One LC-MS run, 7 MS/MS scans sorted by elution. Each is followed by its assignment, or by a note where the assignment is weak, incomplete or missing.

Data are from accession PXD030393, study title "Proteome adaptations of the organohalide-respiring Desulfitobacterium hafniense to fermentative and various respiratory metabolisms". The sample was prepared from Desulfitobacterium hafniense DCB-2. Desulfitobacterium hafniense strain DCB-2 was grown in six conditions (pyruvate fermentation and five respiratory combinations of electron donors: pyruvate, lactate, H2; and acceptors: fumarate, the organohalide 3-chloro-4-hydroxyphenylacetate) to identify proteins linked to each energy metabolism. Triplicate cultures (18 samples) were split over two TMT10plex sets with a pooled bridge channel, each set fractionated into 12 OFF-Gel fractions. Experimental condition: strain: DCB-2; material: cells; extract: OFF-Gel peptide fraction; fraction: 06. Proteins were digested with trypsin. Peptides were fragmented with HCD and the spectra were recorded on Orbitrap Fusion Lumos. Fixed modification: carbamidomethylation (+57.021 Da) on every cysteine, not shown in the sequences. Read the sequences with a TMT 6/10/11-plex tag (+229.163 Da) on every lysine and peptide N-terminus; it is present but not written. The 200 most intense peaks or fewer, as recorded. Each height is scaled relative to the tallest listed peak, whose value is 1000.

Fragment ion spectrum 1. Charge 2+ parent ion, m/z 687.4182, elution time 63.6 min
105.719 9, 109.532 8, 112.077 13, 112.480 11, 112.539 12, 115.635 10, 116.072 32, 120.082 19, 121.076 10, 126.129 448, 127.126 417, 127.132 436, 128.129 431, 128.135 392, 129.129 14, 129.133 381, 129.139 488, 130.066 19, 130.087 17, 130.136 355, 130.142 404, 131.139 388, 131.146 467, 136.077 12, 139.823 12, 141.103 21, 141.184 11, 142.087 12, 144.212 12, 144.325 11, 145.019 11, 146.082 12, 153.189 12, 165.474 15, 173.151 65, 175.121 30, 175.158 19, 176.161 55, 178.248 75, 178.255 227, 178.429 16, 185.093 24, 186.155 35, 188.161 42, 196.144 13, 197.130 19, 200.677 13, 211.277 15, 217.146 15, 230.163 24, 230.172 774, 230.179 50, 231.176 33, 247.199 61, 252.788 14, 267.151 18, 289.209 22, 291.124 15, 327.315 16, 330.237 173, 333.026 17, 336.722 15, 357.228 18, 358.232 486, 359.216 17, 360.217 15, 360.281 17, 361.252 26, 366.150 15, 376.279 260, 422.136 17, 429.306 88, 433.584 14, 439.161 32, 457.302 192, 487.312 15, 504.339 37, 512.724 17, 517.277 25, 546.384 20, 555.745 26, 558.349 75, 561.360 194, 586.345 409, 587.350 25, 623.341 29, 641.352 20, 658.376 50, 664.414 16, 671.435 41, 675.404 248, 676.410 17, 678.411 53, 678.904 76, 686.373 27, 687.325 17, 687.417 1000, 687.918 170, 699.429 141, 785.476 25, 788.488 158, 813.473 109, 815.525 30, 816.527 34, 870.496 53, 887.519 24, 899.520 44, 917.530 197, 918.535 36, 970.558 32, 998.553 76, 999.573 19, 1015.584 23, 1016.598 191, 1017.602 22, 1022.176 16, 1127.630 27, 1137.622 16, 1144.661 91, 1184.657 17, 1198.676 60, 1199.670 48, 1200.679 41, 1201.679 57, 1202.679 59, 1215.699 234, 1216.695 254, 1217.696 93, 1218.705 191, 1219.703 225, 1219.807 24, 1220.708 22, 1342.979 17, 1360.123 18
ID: QVEINGQK
Reliability: 0.99
Other contenders: none found
Chemical formula: C54[13C]8H106N14[15N]2O18; Mass error: +10.1 ppm; Bonds covered: 7 of 7; Peptide ends: one end was not made by the enzyme; Order not fixed by the main ion series: none
Annotated peaks: 126.129: reporter ion, 127.126: reporter ion, 127.132: reporter ion, 128.129: reporter ion, 128.135: reporter ion, 129.129: reporter ion, 129.133: reporter ion, 129.139: reporter ion, 130.136: reporter ion, 130.142: reporter ion, 131.139: reporter ion, 131.146: reporter ion, 230.172: whole tag, 231.176: whole tag M+1, 330.237: a1, 358.232: b1, 376.279: y1, 429.306: a2, 457.302: b2, 487.312: y2-NH3, 504.339: y2, 558.349: a3, 561.360: y3, 586.345: b3, 587.350: b3 M+1, 658.376: y4-NH3, 671.435: a4, 675.404: y4, 676.410: y4 M+1, 678.411: precursor-H2O(2+), 678.904: precursor-NH3(2+), 687.417: precursor(2+), 687.918: precursor(2+) M+1, 699.429: b4, 785.476: a5, 788.488: y5, 813.473: b5, 870.496: b6, 899.520: y6-H2O, 917.530: y6, 918.535: y6 M+1, 970.558: a7, 998.553: b7, 999.573: y7-NH3, 1016.598: y7, 1017.602: y7 M+1

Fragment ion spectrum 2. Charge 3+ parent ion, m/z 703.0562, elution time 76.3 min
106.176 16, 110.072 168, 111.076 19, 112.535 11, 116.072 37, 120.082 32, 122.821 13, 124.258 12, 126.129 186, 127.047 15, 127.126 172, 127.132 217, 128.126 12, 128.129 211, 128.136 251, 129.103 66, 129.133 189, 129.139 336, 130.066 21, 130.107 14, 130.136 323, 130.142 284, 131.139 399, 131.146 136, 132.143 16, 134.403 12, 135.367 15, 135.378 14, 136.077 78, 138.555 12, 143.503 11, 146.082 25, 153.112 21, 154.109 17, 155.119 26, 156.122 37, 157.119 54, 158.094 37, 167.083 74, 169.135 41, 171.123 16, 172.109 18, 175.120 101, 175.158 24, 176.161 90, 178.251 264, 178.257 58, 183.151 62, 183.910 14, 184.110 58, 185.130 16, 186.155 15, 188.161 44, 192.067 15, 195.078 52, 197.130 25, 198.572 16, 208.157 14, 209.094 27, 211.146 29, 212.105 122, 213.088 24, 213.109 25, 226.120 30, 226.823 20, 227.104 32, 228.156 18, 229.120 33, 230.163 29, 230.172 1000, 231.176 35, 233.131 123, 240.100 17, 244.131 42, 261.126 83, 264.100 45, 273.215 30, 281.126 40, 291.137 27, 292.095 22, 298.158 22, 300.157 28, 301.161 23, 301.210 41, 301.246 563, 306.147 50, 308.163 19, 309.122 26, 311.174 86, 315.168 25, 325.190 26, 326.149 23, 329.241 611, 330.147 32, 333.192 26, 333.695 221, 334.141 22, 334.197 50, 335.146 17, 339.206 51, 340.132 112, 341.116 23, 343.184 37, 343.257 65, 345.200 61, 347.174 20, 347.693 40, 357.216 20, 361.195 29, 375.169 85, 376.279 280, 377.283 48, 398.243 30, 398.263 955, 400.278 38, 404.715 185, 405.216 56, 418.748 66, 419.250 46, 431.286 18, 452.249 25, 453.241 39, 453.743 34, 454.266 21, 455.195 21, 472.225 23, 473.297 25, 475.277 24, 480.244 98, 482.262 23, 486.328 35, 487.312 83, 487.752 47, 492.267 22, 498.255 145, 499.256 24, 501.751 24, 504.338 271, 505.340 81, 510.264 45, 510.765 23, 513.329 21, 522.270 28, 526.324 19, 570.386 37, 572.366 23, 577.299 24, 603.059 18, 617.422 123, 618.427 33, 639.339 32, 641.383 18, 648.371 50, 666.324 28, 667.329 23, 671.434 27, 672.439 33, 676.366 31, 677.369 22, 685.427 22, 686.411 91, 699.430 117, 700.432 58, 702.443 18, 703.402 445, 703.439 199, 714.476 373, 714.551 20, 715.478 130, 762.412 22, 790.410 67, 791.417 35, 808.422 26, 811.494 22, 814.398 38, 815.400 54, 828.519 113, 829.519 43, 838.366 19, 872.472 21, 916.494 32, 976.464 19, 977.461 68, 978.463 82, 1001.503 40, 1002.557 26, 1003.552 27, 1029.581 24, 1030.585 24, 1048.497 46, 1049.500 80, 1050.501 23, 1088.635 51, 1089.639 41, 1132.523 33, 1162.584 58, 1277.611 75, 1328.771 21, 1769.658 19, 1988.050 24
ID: DH[+15.9949]PVNPNPYNPLQK
Reliability: 0.75
Other contenders: none of these 0.25
Annotated peaks: 110.072: imm(H), 111.076: imm(H) M+1, 126.129: reporter ion, 127.126: reporter ion, 127.132: reporter ion, 128.126: reporter ion, 128.129: reporter ion, 128.136: reporter ion, 129.133: reporter ion, 129.139: reporter ion, 130.136: reporter ion, 130.142: reporter ion, 131.139: reporter ion, 131.146: reporter ion, 132.143: reporter ion M+1, 136.077: imm(Y), 230.172: whole tag, 231.176: whole tag M+1, 298.158: b3(2+), 311.174: internal-PVN, 325.190: internal-NPL, 326.149: internal-NPN, 339.206: internal-PLQ, 345.200: b1, 347.693: b4(2+), 375.169: internal-NPY, 376.279: y1, 377.283: y1 M+1, 404.715: b5(2+), 405.216: b5(2+) M+1, 453.241: b6(2+), 453.743: b6(2+) M+1, 472.225: internal-PNPY, 480.244: b2-H2O, 486.328: y2-H2O, 487.312: y2-NH3, 498.255: b2, 499.256: b2 M+1, 501.751: b7-NH3(2+), 504.338: y2, 505.340: y2 M+1, 510.264: b7(2+), 510.765: b7(2+) M+1, 522.270: internal-PVNPN, 577.299: b3-H2O, 617.422: y3, 618.427: y3 M+1, 676.366: b4-H2O, 677.369: b4-H2O M+1, 714.476: y4, 715.478: y4 M+1, 790.410: b5-H2O, 791.417: b5-H2O M+1, 808.422: b5, 811.494: y5-NH3, 828.519: y5, 829.519: y5 M+1, 1001.503: b7-H2O, 1088.635: y7, 1089.639: y7 M+1

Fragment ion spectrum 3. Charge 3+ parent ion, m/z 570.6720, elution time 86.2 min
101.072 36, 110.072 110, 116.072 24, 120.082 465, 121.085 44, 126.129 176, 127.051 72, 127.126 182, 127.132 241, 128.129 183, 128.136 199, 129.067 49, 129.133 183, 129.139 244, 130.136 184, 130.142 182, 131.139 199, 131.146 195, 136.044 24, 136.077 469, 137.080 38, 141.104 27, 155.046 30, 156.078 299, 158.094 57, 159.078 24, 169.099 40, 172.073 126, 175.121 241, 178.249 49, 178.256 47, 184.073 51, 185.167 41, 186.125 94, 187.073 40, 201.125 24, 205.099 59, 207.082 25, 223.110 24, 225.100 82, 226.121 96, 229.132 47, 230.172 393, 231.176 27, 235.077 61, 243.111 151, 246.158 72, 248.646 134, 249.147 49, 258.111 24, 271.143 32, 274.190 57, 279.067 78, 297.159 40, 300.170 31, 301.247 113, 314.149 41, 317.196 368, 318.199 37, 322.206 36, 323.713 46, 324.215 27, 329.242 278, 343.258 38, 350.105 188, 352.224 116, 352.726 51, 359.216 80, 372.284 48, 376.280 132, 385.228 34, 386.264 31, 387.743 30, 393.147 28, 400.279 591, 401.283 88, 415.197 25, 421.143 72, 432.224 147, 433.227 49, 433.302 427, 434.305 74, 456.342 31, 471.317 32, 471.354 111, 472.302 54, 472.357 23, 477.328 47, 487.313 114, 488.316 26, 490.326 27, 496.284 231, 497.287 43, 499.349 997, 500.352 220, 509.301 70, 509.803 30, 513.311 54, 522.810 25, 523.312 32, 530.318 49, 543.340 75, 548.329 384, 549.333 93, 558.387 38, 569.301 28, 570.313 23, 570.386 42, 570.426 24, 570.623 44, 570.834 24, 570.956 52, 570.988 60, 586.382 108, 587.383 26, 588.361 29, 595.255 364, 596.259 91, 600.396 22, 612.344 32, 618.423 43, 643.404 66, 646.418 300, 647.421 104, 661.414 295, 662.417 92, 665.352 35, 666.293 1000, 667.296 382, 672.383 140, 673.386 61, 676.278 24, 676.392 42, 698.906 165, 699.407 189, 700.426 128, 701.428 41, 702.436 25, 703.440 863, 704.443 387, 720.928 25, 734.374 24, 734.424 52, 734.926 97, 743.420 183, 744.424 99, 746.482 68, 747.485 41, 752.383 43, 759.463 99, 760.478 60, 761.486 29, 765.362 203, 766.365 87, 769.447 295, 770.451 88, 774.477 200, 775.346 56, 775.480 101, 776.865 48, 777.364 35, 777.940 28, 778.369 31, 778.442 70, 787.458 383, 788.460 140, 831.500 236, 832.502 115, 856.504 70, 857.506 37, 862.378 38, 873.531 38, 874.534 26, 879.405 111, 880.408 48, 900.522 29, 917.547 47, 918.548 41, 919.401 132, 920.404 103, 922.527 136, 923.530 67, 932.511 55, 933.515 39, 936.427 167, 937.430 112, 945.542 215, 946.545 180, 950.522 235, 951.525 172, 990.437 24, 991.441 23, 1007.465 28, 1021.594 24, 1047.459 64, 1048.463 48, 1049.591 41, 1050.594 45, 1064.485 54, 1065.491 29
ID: VGTVGGSYVLN[+0.9840]GK
Reliability: 0.99
Other contenders: none found
Chemical formula: C71[13C]8H130N16[15N]2O23; Mass error: +10.3 ppm; Bonds covered: 12 of 12; Order not fixed by the main ion series: none
Annotated peaks: 126.129: reporter ion, 127.126: reporter ion, 127.132: reporter ion, 128.129: reporter ion, 128.136: reporter ion, 129.133: reporter ion, 129.139: reporter ion, 130.136: reporter ion, 130.142: reporter ion, 131.139: reporter ion, 131.146: reporter ion, 136.077: imm(Y), 137.080: imm(Y) M+1, 230.172: whole tag, 231.176: whole tag M+1, 301.247: a1, 329.242: b1, 376.280: y1, 386.264: b2, 433.302: y2, 434.305: y2 M+1, 487.313: b3, 488.316: b3 M+1, 530.318: y3-H2O, 548.329: y3, 549.333: y3 M+1, 558.387: a4, 586.382: b4, 587.383: b4 M+1, 643.404: b5, 661.414: y4, 662.417: y4 M+1, 700.426: b6, 701.428: b6 M+1, 702.436: b6 M+2, 759.463: a7, 760.478: y5, 761.486: y5 M+1, 769.447: b7-H2O, 770.451: b7-H2O M+1, 787.458: b7, 788.460: b7 M+1, 922.527: a8, 923.530: a8 M+1, 932.511: b8-H2O, 933.515: b8-H2O M+1, 950.522: b8, 951.525: b8 M+1, 1021.594: a9, 1049.591: b9, 1050.594: b9 M+1

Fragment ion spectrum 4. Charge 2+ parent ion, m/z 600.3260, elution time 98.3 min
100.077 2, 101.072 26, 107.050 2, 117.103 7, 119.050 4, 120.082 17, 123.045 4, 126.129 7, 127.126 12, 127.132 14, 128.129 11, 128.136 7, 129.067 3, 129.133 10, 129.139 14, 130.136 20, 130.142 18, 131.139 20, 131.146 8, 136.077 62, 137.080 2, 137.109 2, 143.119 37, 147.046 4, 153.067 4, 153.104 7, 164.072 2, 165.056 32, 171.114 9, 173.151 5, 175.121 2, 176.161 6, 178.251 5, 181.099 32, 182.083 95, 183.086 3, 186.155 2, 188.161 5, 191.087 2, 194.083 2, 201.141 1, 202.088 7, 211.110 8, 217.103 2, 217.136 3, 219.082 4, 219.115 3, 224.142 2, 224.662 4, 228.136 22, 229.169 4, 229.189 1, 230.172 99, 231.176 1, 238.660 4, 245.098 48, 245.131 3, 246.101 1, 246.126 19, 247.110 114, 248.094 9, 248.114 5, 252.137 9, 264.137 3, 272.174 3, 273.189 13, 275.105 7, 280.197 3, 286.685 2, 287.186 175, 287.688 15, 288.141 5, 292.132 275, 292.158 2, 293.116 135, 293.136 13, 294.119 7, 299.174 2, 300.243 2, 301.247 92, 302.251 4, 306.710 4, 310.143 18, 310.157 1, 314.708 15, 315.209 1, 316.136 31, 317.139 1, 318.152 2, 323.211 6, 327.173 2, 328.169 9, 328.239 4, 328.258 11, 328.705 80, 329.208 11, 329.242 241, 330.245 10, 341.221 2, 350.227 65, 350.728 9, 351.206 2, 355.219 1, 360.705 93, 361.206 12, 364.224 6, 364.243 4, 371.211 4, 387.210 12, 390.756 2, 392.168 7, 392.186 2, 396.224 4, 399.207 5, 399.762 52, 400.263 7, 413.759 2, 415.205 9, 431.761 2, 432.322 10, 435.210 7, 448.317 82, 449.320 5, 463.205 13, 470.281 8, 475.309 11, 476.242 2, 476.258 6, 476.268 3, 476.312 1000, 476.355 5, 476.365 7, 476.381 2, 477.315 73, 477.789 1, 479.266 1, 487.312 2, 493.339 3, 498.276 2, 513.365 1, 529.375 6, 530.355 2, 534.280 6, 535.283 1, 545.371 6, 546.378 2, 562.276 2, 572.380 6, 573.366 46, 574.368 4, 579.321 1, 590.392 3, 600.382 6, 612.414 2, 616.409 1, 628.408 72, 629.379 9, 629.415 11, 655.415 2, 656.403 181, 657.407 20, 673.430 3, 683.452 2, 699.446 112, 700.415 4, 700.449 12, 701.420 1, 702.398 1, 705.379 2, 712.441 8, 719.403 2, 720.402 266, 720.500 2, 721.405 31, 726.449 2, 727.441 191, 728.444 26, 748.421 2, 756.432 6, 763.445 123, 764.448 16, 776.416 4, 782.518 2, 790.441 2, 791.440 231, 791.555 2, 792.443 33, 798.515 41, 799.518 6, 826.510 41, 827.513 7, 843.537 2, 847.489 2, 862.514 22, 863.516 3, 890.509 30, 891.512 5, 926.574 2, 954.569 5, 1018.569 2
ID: VFPM[+15.9949]AVQY
Reliability: 0.99
Other contenders: none found
Chemical formula: C54[13C]4H87N10[15N]O14S; Mass error: +9.6 ppm; Bonds covered: 7 of 7; Peptide ends: one end was not made by the enzyme; Order not fixed by the main ion series: none
Annotated peaks: 101.072: imm(Q), 120.082: imm(F), 126.129: reporter ion, 127.126: reporter ion, 127.132: reporter ion, 128.129: reporter ion, 128.136: reporter ion, 129.133: reporter ion, 129.139: reporter ion, 130.136: reporter ion, 130.142: reporter ion, 131.139: reporter ion, 131.146: reporter ion, 136.077: imm(Y), 137.080: imm(Y) M+1, 143.119: internal-AV-CO, 164.072: y1-H2O, 171.114: internal-AV, 182.083: y1, 183.086: y1 M+1, 191.087: internal-M[+15.9949]A-CO, 217.103: internal-PM[+15.9949]-CO, 217.136: internal-FP-CO, 219.082: internal-M[+15.9949]A, 228.136: internal-VQ, 230.172: whole tag, 231.176: whole tag M+1, 245.098: internal-PM[+15.9949], 245.131: internal-FP, 246.101: internal-PM[+15.9949] M+1, 292.132: y2-H2O, 293.116: y2-NH3, 293.136: y2-H2O M+1, 294.119: y2-NH3 M+1, 299.174: internal-AVQ, 301.247: a1, 302.251: a1 M+1, 310.143: y2, 316.136: internal-PM[+15.9949]A, 317.139: internal-PM[+15.9949]A M+1, 318.152: internal-M[+15.9949]AV, 329.242: b1, 330.245: b1 M+1, 392.168: internal-FPM[+15.9949], 392.186: y3-NH3, 415.205: internal-PM[+15.9949]AV, 448.317: a2, 449.320: a2 M+1, 463.205: internal-FPM[+15.9949]A, 476.312: b2, 545.371: a3, 546.378: a3 M+1, 573.366: b3, 574.368: b3 M+1, 656.403: b4-CH4SO, 657.407: b4-CH4SO M+1, 702.398: b4-H2O, 720.402: b4, 721.405: b4 M+1, 727.441: b5-CH4SO, 728.444: b5-CH4SO M+1, 763.445: a5, 764.448: a5 M+1, 791.440: b5, 792.443: b5 M+1, 826.510: b6-CH4SO, 827.513: b6-CH4SO M+1, 862.514: a6, 863.516: a6 M+1, 890.509: b6, 891.512: b6 M+1, 954.569: b7-CH4SO, 1018.569: b7

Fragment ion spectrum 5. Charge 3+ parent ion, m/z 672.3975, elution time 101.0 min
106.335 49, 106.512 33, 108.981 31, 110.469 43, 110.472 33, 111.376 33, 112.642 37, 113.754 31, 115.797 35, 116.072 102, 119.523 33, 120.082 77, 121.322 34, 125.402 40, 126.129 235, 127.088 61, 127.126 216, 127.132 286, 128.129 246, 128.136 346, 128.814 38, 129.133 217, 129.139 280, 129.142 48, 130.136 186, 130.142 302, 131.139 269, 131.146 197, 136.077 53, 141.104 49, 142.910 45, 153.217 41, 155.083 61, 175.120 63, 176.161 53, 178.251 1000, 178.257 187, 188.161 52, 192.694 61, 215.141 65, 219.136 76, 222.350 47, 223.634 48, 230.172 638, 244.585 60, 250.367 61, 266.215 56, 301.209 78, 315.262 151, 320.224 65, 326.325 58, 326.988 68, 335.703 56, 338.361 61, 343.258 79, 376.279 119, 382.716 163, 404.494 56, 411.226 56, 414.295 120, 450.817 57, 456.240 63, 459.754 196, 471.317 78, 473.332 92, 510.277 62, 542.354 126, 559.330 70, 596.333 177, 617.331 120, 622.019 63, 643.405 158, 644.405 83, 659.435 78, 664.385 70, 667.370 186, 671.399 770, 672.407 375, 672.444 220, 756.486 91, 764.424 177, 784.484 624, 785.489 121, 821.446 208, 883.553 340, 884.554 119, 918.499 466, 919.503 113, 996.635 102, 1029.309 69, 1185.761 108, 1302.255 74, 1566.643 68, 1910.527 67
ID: ALGAELVLTPGPAGM[+31.9898]K
Reliability: 0.90
Other contenders: none found
Chemical formula: C84[13C]8H157N19[15N]2O26S; Mass error: +8.3 ppm; Bonds covered: 13 of 15; Order not fixed by the main ion series: E5-L6, G14-M15
Annotated peaks: 126.129: reporter ion, 127.126: reporter ion, 127.132: reporter ion, 128.129: reporter ion, 128.136: reporter ion, 129.133: reporter ion, 129.139: reporter ion, 129.142: reporter ion, 130.136: reporter ion, 130.142: reporter ion, 131.139: reporter ion, 131.146: reporter ion, 230.172: whole tag, 301.209: b1, 376.279: y1, 382.716: y5(2+), 411.226: y6(2+), 414.295: b2, 459.754: y7(2+), 471.317: b3, 510.277: y8(2+), 542.354: b4, 596.333: y3, 664.385: y11-NH3(2+), 667.370: y4, 756.486: a6, 764.424: y5, 784.484: b6, 785.489: b6 M+1, 821.446: y6, 883.553: b7, 884.554: b7 M+1, 918.499: y7, 919.503: y7 M+1, 996.635: b8

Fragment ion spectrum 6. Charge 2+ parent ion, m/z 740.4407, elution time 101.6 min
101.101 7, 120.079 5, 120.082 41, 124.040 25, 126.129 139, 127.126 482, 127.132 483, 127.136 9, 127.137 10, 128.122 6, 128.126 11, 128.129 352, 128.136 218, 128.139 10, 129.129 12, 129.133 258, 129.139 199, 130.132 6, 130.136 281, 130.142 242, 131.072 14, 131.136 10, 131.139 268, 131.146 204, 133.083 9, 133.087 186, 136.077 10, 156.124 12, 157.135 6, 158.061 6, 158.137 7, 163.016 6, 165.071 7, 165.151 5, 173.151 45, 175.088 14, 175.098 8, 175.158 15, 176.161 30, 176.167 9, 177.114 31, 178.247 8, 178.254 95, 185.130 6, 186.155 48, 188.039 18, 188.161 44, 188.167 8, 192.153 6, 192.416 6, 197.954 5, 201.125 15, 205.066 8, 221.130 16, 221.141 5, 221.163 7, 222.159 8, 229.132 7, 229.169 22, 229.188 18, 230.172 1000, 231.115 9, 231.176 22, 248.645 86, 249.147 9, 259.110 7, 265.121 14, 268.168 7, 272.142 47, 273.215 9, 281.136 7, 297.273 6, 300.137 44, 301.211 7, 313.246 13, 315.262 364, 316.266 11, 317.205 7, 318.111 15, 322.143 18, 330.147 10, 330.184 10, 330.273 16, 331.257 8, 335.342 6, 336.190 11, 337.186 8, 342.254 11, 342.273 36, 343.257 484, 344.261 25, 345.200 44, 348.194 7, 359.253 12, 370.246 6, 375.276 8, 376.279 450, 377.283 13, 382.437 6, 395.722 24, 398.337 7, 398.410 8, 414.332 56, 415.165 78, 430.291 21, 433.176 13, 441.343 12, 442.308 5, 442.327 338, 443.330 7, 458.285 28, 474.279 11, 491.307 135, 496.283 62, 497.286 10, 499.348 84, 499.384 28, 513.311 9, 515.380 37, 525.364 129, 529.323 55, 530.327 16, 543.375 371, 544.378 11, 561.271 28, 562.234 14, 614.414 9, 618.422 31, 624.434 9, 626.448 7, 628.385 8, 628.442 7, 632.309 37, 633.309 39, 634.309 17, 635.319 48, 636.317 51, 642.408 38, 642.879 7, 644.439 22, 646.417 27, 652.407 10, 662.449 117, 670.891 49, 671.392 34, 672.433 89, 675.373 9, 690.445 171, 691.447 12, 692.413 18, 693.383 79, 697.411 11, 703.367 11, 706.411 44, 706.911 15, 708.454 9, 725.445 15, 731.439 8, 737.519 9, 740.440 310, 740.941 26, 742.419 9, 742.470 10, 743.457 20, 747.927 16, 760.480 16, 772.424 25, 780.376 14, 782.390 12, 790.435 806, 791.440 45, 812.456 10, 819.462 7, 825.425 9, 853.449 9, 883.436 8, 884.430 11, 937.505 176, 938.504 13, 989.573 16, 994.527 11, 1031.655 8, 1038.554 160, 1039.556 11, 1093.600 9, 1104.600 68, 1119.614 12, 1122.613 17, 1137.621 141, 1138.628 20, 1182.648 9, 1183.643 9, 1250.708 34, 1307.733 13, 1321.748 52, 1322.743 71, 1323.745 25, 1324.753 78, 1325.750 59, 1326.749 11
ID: IVTFPW[+15.9949]DK
Reliability: 0.75
Other contenders: none of these 0.25
Annotated peaks: 120.082: imm(F), 126.129: reporter ion, 127.126: reporter ion, 127.132: reporter ion, 127.136: reporter ion, 127.137: reporter ion, 128.122: reporter ion, 128.126: reporter ion, 128.129: reporter ion, 128.136: reporter ion, 128.139: reporter ion, 129.129: reporter ion, 129.133: reporter ion, 129.139: reporter ion, 130.132: reporter ion, 130.136: reporter ion, 130.142: reporter ion, 131.136: reporter ion, 131.139: reporter ion, 131.146: reporter ion, 201.125: internal-VT, 230.172: whole tag, 231.176: whole tag M+1, 272.142: internal-PW[+15.9949]-CO, 300.137: internal-PW[+15.9949], 315.262: a1, 316.266: a1 M+1, 318.111: internal-W[+15.9949]D, 330.184: internal-VTF-H2O, 343.257: b1, 344.261: b1 M+1, 348.194: internal-VTF, 359.253: y1-NH3, 376.279: y1, 377.283: y1 M+1, 395.722: y4(2+), 414.332: a2, 415.165: internal-PW[+15.9949]D, 442.327: b2, 443.330: b2 M+1, 474.279: y2-NH3, 491.307: y2, 515.380: a3, 525.364: b3-H2O, 543.375: b3, 544.378: b3 M+1, 562.234: internal-FPW[+15.9949]D, 662.449: a4, 672.433: b4-H2O, 675.373: y3-H2O, 690.445: b4, 691.447: b4 M+1, 693.383: y3, 731.439: precursor-H2O(2+), 740.440: precursor(2+), 740.941: precursor(2+) M+1, 772.424: y4-H2O, 790.435: y4, 791.440: y4 M+1, 937.505: y5, 938.504: y5 M+1, 989.573: b6, 1038.554: y6, 1039.556: y6 M+1, 1104.600: b7, 1119.614: y7-H2O, 1137.621: y7, 1138.628: y7 M+1

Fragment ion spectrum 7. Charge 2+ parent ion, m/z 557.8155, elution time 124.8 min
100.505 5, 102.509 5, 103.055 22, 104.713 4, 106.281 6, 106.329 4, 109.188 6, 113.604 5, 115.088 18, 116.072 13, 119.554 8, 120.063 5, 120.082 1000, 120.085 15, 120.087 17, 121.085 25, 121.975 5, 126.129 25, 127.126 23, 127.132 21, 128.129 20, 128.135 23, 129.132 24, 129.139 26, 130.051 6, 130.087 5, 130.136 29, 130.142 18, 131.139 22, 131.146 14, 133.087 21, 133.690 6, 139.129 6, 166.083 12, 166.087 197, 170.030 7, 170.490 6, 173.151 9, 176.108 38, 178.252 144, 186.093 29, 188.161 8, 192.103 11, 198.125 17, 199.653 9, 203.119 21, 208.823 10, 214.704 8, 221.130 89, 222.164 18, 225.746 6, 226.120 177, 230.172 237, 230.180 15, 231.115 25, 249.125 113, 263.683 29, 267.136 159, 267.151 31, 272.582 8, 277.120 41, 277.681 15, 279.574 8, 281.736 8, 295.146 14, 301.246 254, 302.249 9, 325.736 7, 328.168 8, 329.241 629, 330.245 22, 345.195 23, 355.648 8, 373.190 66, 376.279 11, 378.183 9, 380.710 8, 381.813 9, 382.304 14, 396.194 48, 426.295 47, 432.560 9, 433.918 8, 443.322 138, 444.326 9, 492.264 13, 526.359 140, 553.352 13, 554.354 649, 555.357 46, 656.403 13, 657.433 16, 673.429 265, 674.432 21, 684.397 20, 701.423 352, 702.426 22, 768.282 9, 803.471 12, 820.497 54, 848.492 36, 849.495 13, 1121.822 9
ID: VPQFFTF
Reliability: 0.99
Other contenders: none found
Chemical formula: C54[13C]4H80N9[15N]O12; Mass error: +9.2 ppm; Bonds covered: 6 of 6; Peptide ends: one end was not made by the enzyme; Order not fixed by the main ion series: none
Annotated peaks: 120.082: imm(F), 121.085: imm(F) M+1, 126.129: reporter ion, 127.126: reporter ion, 127.132: reporter ion, 128.129: reporter ion, 128.135: reporter ion, 129.132: reporter ion, 129.139: reporter ion, 130.136: reporter ion, 130.142: reporter ion, 131.139: reporter ion, 131.146: reporter ion, 166.087: y1, 198.125: internal-PQ-CO, 226.120: internal-PQ, 230.172: whole tag, 249.125: y2-H2O, 267.136: y2, 267.151: internal-FF-CO, 295.146: internal-FF, 301.246: a1, 302.249: a1 M+1, 329.241: b1, 330.245: b1 M+1, 373.190: internal-PQF, 396.194: y3-H2O, 426.295: b2, 526.359: a3, 554.354: b3, 555.357: b3 M+1, 673.429: a4, 674.432: a4 M+1, 684.397: b4-NH3, 701.423: b4, 702.426: b4 M+1, 820.497: a5, 848.492: b5, 849.495: b5 M+1